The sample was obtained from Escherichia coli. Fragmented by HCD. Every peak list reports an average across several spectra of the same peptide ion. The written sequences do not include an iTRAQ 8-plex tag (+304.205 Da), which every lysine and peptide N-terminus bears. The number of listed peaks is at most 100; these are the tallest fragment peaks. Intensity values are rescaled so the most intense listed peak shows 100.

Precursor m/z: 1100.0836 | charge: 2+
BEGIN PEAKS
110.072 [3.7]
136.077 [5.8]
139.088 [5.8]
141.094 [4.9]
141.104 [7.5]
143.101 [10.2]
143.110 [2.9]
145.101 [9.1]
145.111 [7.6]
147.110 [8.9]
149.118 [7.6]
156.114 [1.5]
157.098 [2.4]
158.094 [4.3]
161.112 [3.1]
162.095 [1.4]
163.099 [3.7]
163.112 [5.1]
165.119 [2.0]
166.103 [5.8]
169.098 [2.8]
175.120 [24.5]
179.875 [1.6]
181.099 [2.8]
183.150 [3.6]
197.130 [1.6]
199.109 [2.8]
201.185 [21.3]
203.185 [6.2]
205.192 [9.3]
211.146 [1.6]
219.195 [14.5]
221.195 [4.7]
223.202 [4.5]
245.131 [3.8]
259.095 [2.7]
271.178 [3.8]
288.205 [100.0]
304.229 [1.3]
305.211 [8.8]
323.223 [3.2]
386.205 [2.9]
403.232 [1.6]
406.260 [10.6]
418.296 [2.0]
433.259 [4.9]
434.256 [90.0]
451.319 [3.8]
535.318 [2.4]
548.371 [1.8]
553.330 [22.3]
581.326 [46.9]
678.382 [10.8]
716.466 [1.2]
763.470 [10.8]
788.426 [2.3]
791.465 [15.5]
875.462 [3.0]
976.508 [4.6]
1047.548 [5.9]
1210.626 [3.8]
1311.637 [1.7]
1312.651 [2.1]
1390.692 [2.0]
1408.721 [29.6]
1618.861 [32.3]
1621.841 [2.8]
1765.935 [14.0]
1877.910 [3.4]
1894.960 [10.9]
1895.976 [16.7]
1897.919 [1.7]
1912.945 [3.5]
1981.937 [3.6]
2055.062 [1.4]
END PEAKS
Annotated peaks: y(1) = 175.120 | y(2) = 288.205 | y(3) = 403.232 | y(8) = 788.426 | y(9) = 875.462 | y(10) = 976.508 | y(11) = 1047.548 | y(12) = 1210.626 | y(13) = 1311.637 | y(14) = 1408.721 | y(16) = 1618.861 | y(17) = 1765.935 | b(1) = 434.256 | b(2) = 581.326 | b(3) = 678.382 | b(4) = 791.465 | y(1)-17 = 158.094 | y(2)-17 = 271.178 | y(3)-17 = 386.205 | y(14)-18 = 1390.692 | a(1) = 406.260 | a(2) = 553.330 | a(4) = 763.470 | internal PT-18 = 181.099 | internal PL-28 = 183.150 | internal PT = 199.109 | internal PL = 211.146 | internal FP = 245.131 | Y immonium = 136.077 | cleaved tag = 305.211 | y(13) 13C = 1312.651
Match: EFPLPTYATSGSAGLDLR
Confidence: 0.99
Modified residues: only the fixed ones; Formula: C92[13C]7H155N24[15N]O31; Intensity explained: 68%; Source protein: Deoxyuridine 5'-triphosphate nucleotidohydrolase (dut, P06968); Position in protein: 17-34; Stretches of unproven order: G11-L15